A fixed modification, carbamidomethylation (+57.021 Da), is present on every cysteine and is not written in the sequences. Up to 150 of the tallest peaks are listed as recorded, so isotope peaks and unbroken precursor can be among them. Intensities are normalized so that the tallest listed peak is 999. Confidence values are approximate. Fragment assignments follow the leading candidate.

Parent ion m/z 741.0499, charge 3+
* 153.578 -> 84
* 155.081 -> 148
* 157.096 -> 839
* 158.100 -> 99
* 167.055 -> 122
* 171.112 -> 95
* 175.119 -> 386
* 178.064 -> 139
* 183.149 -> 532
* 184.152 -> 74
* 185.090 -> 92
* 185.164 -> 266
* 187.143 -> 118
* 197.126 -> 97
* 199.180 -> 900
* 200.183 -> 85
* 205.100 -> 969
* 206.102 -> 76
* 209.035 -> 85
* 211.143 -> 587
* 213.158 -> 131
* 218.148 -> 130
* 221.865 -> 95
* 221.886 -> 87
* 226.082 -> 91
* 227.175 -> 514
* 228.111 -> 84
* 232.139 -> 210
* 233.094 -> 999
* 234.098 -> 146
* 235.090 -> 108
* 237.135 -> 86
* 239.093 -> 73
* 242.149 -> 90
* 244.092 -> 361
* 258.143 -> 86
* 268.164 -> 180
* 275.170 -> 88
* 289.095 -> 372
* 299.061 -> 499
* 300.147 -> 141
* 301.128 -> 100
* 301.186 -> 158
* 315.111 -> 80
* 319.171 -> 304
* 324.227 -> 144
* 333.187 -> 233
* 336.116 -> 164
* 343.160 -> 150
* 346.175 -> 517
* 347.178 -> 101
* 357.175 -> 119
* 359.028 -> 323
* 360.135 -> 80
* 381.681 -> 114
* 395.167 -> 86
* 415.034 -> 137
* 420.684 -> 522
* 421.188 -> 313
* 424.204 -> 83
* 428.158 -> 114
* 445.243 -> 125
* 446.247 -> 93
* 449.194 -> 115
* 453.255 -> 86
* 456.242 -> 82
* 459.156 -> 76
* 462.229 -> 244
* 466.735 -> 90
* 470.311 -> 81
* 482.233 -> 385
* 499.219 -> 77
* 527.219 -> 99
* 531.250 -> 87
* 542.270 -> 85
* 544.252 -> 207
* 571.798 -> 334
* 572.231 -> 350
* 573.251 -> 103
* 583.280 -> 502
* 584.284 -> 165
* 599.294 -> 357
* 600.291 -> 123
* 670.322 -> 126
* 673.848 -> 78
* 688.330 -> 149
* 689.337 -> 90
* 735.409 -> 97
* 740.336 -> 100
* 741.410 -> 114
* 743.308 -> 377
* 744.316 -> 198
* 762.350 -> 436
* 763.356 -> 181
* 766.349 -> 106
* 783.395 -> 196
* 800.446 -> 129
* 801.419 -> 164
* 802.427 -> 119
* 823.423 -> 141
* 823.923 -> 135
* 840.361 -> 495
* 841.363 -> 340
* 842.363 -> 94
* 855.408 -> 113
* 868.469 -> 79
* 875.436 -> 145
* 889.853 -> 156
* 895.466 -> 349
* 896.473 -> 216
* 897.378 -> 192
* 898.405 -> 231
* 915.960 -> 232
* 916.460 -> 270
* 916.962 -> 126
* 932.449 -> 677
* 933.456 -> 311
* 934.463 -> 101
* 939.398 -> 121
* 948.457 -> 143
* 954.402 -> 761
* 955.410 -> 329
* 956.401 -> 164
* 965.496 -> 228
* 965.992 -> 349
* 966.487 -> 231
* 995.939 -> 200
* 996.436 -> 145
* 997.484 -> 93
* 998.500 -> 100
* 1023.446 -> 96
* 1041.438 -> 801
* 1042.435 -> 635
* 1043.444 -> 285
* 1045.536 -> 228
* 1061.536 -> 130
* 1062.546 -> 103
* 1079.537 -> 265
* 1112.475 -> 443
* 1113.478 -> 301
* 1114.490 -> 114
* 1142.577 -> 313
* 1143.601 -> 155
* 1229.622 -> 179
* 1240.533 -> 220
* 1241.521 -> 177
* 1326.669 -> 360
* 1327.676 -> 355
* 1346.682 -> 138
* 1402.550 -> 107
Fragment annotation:
  175.119 y1
  333.187 y3
  462.229 y4
  599.294 y5
  300.147 y5++
  762.350 y6
  381.681 y6++
  875.436 y7
  932.449 y8
  466.735 y8++
  1045.536 y9
  1142.577 y10
  571.798 y10++
  1229.622 y11
  1326.669 y12
  336.116 b3
  895.466 b8
  1079.537 b10
  1346.682 b13
  673.848 b13++
  1061.536 b10-H2O
  763.356 y6 isotope
  896.473 b8 isotope
  933.456 y8 isotope
  934.463 y8 2nd isotope
  1062.546 b10-H2O isotope
  1327.676 y12 isotope
Candidate sequences:
* YGDVHPILPSPLGLYHEGTR [near certain]
Modifications: none; Elemental formula: C102H153N27O29; Matched intensity: 20%; Bonds covered: 12 of 19; From protein: Putative Amylo-alpha-1,6-glucosidase (NITMOv2_2514, A0A0K2GEB6); Observed mass: 2220.128 Da

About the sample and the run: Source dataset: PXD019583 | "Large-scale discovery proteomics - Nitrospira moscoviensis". The sample is from Nitrospira moscoviensis. Recorded for this sample: run type: fraction series; strain: M-1; genome: NZ_CP011801.1; material: cells; medium: NOB mineral salts medium with nitrite; setting: membrane bioreactor, steady state; extract: soluble protein fraction, high pH reversed-phase fractionated; fraction: high pH fraction 6. The digesting enzyme was trypsin. Analysis was carried out on Q Exactive.